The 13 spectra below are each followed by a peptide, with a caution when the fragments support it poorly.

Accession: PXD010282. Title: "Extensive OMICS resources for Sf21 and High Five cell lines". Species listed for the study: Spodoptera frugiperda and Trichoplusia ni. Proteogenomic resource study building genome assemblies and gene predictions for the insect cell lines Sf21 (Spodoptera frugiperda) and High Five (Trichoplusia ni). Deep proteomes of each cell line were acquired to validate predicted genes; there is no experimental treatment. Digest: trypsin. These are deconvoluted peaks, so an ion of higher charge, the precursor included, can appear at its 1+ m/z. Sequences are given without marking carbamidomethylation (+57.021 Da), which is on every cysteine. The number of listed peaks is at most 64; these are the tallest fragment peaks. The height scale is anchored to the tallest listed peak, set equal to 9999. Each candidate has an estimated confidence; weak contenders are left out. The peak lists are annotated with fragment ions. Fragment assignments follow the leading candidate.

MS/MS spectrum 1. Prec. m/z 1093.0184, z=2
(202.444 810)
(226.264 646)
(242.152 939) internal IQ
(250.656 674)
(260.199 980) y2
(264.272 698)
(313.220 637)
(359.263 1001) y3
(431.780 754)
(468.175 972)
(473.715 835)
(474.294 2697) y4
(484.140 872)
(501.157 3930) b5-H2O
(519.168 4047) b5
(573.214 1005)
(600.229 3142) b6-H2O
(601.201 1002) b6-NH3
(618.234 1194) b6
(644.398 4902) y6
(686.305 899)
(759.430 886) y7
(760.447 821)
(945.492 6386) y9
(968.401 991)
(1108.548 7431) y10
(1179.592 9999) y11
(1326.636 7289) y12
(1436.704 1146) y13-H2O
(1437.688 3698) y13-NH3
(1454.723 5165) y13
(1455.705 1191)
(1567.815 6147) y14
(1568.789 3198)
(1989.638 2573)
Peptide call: DSDNSVIQFAYGEDGLDVLK
Chance of being right: 99%
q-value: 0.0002
Protein: DNA-directed RNA polymerase subunit (LOC113498815, A0A7E5W2L6)
Species: Trichoplusia ni
Precursor neutral mass: 2184.022 Da

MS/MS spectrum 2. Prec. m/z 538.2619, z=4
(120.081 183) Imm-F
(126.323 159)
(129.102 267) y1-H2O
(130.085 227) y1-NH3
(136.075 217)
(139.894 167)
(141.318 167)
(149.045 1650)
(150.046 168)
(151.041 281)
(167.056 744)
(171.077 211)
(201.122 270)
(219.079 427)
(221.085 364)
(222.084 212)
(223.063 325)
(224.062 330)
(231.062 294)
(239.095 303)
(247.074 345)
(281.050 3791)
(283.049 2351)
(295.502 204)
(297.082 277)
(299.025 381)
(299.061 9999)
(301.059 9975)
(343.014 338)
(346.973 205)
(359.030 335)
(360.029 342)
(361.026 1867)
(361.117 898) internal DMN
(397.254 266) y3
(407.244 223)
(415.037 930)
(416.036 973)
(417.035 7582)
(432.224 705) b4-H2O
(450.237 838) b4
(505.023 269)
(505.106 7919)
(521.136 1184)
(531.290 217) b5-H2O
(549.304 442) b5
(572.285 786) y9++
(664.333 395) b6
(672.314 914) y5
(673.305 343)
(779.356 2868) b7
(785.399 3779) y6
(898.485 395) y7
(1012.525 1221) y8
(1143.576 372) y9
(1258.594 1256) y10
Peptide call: KFSSVDDIDMNILCDHLK
Chance of being right: 99%
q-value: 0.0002
Protein: Myb-binding protein 1A-like protein (LOC113502868, A0A7E5WJ99)
Species: Trichoplusia ni
Precursor neutral mass: 2149.018 Da

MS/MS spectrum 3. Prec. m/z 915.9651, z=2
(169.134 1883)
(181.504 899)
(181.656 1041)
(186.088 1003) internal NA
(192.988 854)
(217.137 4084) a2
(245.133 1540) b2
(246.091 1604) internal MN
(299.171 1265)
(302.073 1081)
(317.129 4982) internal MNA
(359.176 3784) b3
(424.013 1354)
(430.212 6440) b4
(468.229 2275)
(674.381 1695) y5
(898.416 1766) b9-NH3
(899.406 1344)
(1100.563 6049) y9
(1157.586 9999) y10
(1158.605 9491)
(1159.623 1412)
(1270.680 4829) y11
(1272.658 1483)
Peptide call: LMNAMIGPSQNWLDLK
Chance of being right: 90%
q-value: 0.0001
Precursor neutral mass: 1829.916 Da

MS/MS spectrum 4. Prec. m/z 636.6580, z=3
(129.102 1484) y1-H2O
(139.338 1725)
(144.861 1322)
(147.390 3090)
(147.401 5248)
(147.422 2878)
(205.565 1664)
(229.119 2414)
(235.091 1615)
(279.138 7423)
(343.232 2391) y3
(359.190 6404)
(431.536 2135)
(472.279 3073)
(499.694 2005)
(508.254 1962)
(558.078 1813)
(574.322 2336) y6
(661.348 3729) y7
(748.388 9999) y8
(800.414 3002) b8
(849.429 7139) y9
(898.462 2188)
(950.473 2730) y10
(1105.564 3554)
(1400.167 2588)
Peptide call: KLDSGIGEGTTTSSGSSPVK
Chance of being right: 90%
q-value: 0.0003
Protein: Uncharacterized protein LOC113504677 (LOC113504677, A0A7E5WQ69)
Species: Trichoplusia ni
Precursor neutral mass: 1906.952 Da

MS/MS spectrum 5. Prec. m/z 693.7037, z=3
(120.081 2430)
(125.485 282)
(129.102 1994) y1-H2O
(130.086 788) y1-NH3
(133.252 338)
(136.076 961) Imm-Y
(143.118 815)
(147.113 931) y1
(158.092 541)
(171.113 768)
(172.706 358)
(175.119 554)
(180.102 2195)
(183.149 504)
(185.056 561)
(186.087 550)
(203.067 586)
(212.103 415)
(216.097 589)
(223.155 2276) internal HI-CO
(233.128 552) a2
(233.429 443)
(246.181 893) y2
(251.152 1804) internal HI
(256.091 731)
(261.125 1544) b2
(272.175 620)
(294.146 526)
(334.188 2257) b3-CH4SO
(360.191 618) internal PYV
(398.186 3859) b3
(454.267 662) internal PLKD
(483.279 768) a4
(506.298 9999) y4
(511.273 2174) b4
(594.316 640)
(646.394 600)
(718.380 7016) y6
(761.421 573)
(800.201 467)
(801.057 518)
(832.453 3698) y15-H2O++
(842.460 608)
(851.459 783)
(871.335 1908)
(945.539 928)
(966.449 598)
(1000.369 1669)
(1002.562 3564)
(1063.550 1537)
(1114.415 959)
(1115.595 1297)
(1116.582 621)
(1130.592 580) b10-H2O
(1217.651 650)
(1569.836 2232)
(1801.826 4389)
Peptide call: IM[Oxidation]HIPLKDPSNVPDPYVK
Chance of being right: 90%
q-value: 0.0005
Protein: Extended synaptotagmin-2-A isoform X1 (LOC113492714, A0A7E5VCV0)
Species: Trichoplusia ni
Precursor neutral mass: 2078.089 Da

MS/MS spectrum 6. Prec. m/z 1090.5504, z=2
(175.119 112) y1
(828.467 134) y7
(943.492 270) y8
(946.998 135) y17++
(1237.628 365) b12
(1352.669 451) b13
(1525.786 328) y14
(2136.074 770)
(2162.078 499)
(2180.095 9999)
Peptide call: TGENPRPGTVIDDVVTQPER
Chance of being right: 90%
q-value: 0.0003
Protein: Piwi-like protein Siwi (LOC113497222, A0A7E5VWI4)
Species: Trichoplusia ni
Precursor neutral mass: 2179.086 Da

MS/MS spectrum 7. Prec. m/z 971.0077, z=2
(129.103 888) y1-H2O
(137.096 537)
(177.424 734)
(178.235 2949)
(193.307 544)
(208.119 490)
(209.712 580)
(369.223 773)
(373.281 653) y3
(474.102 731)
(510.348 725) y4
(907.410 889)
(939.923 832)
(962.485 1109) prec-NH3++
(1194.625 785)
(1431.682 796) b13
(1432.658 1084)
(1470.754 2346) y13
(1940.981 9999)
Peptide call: KLDNPTSNMDTLTHLLK
Chance of being right: 60%
Runners-up: another sequence or form (confidence 40%)
Precursor neutral mass: 1940.001 Da

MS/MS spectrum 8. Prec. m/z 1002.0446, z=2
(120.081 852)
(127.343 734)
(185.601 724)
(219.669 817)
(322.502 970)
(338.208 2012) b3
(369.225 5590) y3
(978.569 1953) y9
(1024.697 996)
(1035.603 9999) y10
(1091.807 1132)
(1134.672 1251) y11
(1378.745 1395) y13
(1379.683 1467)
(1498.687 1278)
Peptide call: [Gln->pyro-Glu]-QIISSIDEVGPTALLNPPR
Chance of being right: 90%
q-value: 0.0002
Protein: Protein ELYS isoform X1 (LOC113497343, A0A7E5VWF4)
Species: Trichoplusia ni
Precursor neutral mass: 2002.075 Da

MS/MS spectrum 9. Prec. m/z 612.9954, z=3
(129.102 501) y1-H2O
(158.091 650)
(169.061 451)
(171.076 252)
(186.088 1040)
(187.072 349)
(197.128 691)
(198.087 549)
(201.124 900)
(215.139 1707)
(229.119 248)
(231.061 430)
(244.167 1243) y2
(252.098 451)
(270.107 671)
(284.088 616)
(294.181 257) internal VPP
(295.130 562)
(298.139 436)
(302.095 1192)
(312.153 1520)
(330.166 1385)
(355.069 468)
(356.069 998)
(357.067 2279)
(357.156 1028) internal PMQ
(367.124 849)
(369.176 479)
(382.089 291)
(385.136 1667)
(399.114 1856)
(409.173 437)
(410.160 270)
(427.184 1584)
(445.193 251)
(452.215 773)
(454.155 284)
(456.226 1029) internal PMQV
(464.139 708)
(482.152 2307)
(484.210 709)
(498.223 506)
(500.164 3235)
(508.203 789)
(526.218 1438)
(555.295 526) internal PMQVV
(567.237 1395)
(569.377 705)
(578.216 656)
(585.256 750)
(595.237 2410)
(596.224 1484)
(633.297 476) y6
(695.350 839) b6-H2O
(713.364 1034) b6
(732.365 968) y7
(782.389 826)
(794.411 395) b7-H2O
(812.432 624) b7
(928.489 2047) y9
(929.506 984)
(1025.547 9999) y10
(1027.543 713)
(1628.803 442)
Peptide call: EKPMQVVPPVVNSGMPK
Chance of being right: 90%
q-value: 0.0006
Protein: Transforming acidic coiled-coil-containing protein 2-like (LOC113498922, A0A7E5W2Z2)
Species: Trichoplusia ni
Precursor neutral mass: 1835.964 Da

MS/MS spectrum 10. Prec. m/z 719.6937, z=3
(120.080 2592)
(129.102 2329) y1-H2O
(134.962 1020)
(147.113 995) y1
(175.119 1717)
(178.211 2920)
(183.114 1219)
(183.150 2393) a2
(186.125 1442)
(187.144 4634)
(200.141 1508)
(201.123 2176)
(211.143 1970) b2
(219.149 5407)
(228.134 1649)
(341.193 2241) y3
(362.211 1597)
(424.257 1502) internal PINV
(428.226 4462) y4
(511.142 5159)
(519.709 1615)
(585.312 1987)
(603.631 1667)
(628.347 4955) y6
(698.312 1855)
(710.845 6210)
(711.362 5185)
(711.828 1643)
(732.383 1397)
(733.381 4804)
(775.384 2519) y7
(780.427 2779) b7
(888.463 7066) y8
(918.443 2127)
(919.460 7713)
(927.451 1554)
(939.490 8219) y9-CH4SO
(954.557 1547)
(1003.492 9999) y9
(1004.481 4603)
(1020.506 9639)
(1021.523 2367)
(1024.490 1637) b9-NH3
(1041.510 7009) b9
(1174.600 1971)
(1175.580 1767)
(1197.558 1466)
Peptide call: IPINVNEM[Oxidation]NIDLM[Oxidation]SISGHK
Chance of being right: 99%
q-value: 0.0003
Protein: cysteine desulfurase (LOC113493504, A0A7E5VG99)
Species: Trichoplusia ni
Precursor neutral mass: 2156.059 Da

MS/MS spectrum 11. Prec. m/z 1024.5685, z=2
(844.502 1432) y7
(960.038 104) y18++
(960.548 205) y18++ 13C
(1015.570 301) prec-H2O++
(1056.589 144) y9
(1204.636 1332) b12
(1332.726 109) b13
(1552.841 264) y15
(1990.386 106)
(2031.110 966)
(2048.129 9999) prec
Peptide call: ELPRPGAGTLPDKPPVFTR
Chance of being right: 90%
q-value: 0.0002
Protein: Adenylyl cyclase-associated protein (LOC113502194, A0A7E5WFG4)
Species: Trichoplusia ni
Precursor neutral mass: 2047.122 Da

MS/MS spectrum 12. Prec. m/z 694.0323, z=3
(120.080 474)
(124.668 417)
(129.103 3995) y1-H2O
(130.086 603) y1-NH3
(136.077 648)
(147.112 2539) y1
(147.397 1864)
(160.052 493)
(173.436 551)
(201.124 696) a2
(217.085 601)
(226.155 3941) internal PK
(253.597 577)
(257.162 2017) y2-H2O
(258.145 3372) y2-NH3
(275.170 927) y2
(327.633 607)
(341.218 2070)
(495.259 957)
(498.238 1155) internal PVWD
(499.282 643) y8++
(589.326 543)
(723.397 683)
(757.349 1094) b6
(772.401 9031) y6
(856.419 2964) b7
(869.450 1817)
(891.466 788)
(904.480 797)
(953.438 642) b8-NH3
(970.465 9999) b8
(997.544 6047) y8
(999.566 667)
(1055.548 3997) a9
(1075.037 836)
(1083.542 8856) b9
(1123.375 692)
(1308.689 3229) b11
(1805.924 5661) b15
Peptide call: EVNREEVNLPKPVWDQK
Chance of being right: 90%
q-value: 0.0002
Protein: X-ray repair cross-complementing protein 6-like (LOC113494785, A0A7E5VL89)
Species: Trichoplusia ni
Precursor neutral mass: 2079.075 Da

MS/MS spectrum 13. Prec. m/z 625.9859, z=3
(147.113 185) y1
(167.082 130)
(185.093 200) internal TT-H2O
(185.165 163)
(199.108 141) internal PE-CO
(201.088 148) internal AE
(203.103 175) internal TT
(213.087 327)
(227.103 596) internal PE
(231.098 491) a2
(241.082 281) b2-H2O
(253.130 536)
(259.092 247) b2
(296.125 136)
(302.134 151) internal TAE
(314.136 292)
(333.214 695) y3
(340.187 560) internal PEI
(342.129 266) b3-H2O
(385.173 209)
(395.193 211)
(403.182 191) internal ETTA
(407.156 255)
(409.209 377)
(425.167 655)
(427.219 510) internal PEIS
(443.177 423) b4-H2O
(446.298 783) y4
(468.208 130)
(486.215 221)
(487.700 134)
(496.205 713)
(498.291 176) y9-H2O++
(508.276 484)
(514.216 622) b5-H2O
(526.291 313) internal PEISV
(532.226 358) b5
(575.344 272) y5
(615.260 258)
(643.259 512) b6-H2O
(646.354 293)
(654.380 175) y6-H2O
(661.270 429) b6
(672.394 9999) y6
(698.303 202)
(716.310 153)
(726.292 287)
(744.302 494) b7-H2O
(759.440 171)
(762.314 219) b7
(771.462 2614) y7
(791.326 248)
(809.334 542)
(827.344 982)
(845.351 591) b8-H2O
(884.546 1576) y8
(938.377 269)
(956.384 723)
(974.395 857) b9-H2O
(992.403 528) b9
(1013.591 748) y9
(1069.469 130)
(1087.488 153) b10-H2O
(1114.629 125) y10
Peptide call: EETTAETTEIVPEISVK
Chance of being right: 99%
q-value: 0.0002
Protein: Uncharacterized protein LOC113497167 isoform X2 (LOC113497167, A0A7E5VVM4)
Species: Trichoplusia ni
Precursor neutral mass: 1874.936 Da